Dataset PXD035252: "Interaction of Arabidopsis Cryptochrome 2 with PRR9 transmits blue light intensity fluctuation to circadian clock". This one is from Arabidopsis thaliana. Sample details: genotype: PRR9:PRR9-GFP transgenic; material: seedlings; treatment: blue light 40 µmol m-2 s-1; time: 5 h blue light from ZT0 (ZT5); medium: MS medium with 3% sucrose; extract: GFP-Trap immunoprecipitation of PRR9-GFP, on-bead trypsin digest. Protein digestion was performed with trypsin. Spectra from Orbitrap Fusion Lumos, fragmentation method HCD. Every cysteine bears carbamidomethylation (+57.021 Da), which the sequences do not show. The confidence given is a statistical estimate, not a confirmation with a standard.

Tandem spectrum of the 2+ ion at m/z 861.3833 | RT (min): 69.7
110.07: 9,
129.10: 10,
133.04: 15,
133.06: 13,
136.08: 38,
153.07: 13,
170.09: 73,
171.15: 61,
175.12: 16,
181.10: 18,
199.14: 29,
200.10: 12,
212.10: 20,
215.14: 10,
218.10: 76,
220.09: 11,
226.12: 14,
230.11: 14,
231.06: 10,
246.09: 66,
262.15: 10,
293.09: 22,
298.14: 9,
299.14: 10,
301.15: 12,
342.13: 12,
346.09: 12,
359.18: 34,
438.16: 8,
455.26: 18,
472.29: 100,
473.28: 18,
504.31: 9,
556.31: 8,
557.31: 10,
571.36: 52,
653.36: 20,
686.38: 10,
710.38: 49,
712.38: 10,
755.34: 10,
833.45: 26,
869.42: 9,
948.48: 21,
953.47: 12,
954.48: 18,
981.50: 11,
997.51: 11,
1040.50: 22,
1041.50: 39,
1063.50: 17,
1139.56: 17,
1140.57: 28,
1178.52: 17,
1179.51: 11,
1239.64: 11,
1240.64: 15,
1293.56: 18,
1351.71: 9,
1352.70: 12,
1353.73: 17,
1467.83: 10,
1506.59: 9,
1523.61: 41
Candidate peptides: {"VVDDDDDDFDVPISR": "probable, 90%"}
Modifications: none; Molecular formula: C72H108N18O31; Calculated monoisotopic mass: 1720.7428 Da; Precursor mass error: +5.4 ppm; Matched intensity: 33%; Cleavages seen: 11 of 14
Peak labels:
110.07: 9 <?>,
129.10: 10 <?>,
133.04: 15 <?>,
133.06: 13 <?>,
136.08: 38 <?>,
153.07: 13 <?>,
170.09: 73 <?>,
171.15: 61 <a2>,
175.12: 16 <y1>,
181.10: 18 <?>,
199.14: 29 <b2>,
200.10: 12 <?>,
212.10: 20 <?>,
215.14: 10 <?>,
218.10: 76 <?>,
220.09: 11 <?>,
226.12: 14 <?>,
230.11: 14 <?>,
231.06: 10 <?>,
246.09: 66 <?>,
262.15: 10 <y2>,
293.09: 22 <?>,
298.14: 9 <?>,
299.14: 10 <?>,
301.15: 12 <?>,
342.13: 12 <?>,
346.09: 12 <DDD internal>,
359.18: 34 <?>,
438.16: 8 <?>,
455.26: 18 <y4-NH3>,
472.29: 100 <y4>,
473.28: 18 <?>,
504.31: 9 <?>,
556.31: 8 <?>,
557.31: 10 <?>,
571.36: 52 <y5>,
653.36: 20 <?>,
686.38: 10 <y6>,
710.38: 49 <?>,
712.38: 10 <?>,
755.34: 10 <?>,
833.45: 26 <y7>,
869.42: 9 <?>,
948.48: 21 <y8>,
953.47: 12 <?>,
954.48: 18 <?>,
981.50: 11 <?>,
997.51: 11 <?>,
1040.50: 22 <?>,
1041.50: 39 <?>,
1063.50: 17 <y9>,
1139.56: 17 <?>,
1140.57: 28 <?>,
1178.52: 17 <y10>,
1179.51: 11 <?>,
1239.64: 11 <?>,
1240.64: 15 <?>,
1293.56: 18 <y11>,
1351.71: 9 <?>,
1352.70: 12 <?>,
1353.73: 17 <?>,
1467.83: 10 <?>,
1506.59: 9 <y13-NH3>,
1523.61: 41 <y13>